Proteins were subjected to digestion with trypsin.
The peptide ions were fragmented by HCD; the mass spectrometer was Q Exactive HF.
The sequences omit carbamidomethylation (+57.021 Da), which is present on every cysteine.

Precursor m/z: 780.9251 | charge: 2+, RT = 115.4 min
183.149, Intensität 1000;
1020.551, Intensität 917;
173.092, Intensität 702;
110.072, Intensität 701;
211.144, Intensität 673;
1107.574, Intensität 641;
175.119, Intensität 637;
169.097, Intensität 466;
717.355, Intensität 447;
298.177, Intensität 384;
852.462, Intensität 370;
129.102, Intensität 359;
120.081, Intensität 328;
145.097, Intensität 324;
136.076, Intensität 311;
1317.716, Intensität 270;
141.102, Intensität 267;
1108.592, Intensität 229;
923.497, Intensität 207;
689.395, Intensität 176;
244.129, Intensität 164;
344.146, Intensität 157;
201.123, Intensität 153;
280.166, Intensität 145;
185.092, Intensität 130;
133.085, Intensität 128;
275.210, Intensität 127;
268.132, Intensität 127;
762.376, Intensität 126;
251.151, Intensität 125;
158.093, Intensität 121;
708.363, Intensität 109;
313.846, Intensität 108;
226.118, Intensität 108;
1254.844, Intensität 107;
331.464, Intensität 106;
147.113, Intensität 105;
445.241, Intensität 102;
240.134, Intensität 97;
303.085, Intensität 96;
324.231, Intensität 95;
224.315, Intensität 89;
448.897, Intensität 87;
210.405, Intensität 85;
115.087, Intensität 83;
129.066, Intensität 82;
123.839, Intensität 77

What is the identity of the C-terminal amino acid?
R (arginine).

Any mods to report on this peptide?
No modifications to list.

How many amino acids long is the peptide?
Its length is 16 residues.

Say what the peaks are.
m/z 175.119: y1 +R
m/z 689.395: y7
m/z 852.462: y8 +Y
m/z 923.497: y9 +A
m/z 1020.551: y10 +P
m/z 1107.574: y11 +S
m/z 1317.716: y13 +PI
m/z 173.092: b2 +TA
m/z 244.129: b3 +A
m/z 158.093: y1-NH3
m/z 226.118: b3-H2O
m/z 145.097: a2
m/z 240.134: int AAP
m/z 280.166: int PIS-H2O
m/z 298.177: int PIS
m/z 136.076: immonium Y

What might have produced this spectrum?
TAAPISPAYLTSAAAR [99%]

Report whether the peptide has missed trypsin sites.
None.

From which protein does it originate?
Uncharacterized protein (CHLRE_09g392867v5, A0A2K3DCH9), residues 1357 to 1372 (shared; other genes: 1).

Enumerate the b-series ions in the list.
b2 and b3.

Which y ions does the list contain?
y1, y7, y8, y9, y10, y11 and y13.